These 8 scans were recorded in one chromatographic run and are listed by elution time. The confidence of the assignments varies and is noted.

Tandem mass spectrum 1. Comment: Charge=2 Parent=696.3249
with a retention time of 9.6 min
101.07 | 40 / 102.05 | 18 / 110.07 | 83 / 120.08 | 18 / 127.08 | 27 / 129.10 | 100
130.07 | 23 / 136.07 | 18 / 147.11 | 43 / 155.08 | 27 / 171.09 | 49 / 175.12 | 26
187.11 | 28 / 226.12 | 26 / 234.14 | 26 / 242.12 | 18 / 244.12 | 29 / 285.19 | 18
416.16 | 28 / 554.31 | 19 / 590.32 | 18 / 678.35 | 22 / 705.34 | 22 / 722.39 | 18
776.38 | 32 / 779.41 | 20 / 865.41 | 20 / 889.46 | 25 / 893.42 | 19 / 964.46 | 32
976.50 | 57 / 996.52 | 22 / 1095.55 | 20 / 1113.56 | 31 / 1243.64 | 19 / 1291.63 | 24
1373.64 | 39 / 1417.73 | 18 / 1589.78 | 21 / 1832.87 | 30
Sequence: DYHSLAN[Deamidated]NLESK, probability 95%
Mass error: -0.9 ppm
Measured neutral mass: 1390.635 Da
Annotated peaks:
- H immonium, 110.07
- y2, 234.14
- b3, 416.16
- y5, 590.32
- y6, 705.34
- y7, 776.38
- y8, 889.46
- y9, 976.50
- y10-H2O, 1095.55
- y10, 1113.56

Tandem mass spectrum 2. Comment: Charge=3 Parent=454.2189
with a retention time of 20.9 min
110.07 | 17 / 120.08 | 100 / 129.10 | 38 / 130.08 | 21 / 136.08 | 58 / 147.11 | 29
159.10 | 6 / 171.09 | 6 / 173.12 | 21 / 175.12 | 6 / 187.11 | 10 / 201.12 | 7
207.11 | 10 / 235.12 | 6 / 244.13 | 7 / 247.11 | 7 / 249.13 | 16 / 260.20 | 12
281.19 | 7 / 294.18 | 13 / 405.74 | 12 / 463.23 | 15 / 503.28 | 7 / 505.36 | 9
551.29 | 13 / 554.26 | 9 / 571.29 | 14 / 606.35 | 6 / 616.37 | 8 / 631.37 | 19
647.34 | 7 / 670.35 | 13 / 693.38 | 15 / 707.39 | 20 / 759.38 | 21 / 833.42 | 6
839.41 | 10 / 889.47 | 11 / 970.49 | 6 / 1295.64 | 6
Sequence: M[Oxidation]LEHYVNYFK via the M+1 peak, probability 98%
Measured neutral mass: 1359.635 Da (M+1 peak)
Annotated peaks:
- H immonium, 110.07
- F immonium, 120.08
- y1-H2O, 129.10
- Y immonium, 136.08
- y1, 147.11
- y2, 294.18
- b4-CH4SO, 463.23
- y4-NH3, 554.26
- y4, 571.29
- y5, 670.35
- y6, 833.42
- b7-CH4SO, 839.41
- y7, 970.49

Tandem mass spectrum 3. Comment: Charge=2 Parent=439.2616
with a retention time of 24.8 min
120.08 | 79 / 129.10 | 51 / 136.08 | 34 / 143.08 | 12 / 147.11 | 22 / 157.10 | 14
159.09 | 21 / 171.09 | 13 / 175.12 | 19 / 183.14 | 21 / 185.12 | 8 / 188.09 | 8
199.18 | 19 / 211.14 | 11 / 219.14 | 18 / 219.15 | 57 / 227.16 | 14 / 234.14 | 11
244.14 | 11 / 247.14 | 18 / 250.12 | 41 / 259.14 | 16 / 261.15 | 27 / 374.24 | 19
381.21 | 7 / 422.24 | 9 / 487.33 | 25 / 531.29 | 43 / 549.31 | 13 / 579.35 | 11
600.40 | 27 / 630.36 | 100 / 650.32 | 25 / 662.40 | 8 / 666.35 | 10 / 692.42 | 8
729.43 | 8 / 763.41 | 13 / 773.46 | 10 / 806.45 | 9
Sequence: SPIVVFSK via the M+1 peak, probability 60%; or NYLLLNK, probability 20%
The evidence is split between these peptides.
Measured neutral mass: 876.509 Da (M+1 peak)
Annotated peaks under the best match:
- F immonium, 120.08
- a2, 157.10
- y2, 234.14
- y3, 381.21
- y5, 579.35
- y6, 692.42

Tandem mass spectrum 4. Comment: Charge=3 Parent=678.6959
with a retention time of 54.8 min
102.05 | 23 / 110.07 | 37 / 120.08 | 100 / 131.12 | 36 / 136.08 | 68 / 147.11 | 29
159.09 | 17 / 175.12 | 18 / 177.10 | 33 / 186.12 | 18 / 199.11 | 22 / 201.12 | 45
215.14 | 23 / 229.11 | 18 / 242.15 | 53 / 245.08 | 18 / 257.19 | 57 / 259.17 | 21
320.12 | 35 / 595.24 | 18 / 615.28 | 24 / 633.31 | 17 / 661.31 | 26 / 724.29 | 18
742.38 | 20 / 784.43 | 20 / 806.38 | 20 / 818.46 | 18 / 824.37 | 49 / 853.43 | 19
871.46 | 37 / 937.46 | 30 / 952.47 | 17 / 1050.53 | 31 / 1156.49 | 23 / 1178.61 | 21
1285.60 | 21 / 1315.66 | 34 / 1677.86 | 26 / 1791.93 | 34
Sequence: LQLSYIHQLIGQYEEAK via the M+1 peak, probability 90%
Measured neutral mass: 2033.066 Da (M+1 peak)
Annotated peaks:
- E immonium, 102.05
- H immonium, 110.07
- Y immonium, 136.08
- b2, 242.15
- y7-H2O, 806.38
- y7, 824.37
- y8, 937.46
- y9, 1050.53
- y10, 1178.61
- y11, 1315.66
- y15, 1791.93

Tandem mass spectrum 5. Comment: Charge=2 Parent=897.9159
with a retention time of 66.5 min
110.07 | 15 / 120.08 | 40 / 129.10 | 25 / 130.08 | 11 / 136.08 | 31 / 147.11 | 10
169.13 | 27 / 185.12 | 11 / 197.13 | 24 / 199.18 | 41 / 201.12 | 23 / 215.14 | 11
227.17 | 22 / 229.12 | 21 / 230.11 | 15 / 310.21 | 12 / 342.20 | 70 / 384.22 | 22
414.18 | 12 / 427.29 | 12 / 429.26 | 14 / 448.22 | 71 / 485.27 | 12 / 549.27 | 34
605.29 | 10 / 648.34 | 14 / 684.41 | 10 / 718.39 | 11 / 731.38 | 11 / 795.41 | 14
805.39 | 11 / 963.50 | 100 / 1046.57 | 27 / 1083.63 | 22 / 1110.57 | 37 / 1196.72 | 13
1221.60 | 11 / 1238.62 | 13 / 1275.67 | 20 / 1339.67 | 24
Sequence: FGDSAAEYQSFYPVLT, probability 55%
Measured neutral mass: 1793.817 Da
Annotated peaks:
- F immonium, 120.08
- Y immonium, 136.08
- y2-H2O, 215.14

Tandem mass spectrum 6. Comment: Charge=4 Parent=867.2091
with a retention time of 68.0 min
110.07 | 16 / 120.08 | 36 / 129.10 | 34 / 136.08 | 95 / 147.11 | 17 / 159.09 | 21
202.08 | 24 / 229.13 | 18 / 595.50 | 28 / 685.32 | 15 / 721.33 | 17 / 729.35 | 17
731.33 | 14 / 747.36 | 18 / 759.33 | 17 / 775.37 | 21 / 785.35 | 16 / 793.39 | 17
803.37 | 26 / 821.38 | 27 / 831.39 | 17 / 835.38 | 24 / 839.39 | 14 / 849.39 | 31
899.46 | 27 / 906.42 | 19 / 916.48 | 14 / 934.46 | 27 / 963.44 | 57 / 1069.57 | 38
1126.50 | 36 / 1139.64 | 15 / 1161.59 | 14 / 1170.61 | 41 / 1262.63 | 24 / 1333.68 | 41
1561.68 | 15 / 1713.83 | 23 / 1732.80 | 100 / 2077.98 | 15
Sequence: LLSGTLTTFGYSGLNVVKPLYLYGANTQSEEK via the M+2 peak, probability 60%
Measured neutral mass: 3464.807 Da (M+2 peak)
Annotated peaks:
- F immonium, 120.08
- Y immonium, 136.08
- y6, 721.33
- y7, 835.38
- y8, 906.42
- y9, 963.44
- y10, 1126.50

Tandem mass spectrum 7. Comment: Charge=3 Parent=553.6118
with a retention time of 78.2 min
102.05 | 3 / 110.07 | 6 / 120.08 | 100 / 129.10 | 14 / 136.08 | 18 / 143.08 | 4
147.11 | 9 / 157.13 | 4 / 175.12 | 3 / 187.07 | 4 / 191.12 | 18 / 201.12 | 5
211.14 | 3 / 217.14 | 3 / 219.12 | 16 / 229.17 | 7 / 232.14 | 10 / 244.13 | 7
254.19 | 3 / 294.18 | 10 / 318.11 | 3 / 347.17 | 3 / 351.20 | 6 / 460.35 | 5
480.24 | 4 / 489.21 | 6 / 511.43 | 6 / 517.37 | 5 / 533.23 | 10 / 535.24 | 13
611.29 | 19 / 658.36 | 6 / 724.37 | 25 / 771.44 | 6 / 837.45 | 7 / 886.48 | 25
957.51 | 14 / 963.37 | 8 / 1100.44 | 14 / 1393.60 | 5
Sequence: AADSLTDFLIMEGFK via the M+1 peak, probability 99%
Measured neutral mass: 1657.814 Da (M+1 peak)
Annotated peaks:
- E immonium, 102.05
- F immonium, 120.08
- y1-H2O, 129.10
- b2, 143.08
- y1, 147.11
- internal AD, 187.07
- internal SL, 201.12
- y2, 294.18
- internal MEG, 318.11
- y3, 351.20
- y4, 480.24
- y5, 611.29
- y6, 724.37
- y7, 837.45

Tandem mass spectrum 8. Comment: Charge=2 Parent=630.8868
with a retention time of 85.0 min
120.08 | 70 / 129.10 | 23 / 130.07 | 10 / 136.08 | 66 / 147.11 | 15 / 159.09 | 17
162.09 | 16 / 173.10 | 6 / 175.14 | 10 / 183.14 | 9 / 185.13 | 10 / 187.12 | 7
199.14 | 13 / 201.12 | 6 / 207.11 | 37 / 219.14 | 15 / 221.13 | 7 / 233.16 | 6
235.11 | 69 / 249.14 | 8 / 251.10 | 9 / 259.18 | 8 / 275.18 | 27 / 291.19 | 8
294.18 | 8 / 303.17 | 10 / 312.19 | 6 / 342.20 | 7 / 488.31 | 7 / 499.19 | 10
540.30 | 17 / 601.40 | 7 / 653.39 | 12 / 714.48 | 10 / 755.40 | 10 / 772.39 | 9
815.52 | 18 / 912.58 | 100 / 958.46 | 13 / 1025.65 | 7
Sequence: YALPTLLDLLK via the M+1 peak, probability 99%
Measured neutral mass: 1259.759 Da (M+1 peak)
Annotated peaks:
- Y immonium, 136.08
- y1, 147.11
- a2, 207.11
- b2, 235.11
- internal LPT-H2O, 294.18
- internal LPT, 312.19
- internal LLD, 342.20
- y4, 488.31
- internal PTLLD, 540.30
- y5, 601.40
- internal PTLLDL, 653.39
- y6, 714.48
- y7, 815.52
- y8, 912.58
- y9, 1025.65

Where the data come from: Enzymatic digestion was performed using trypsin.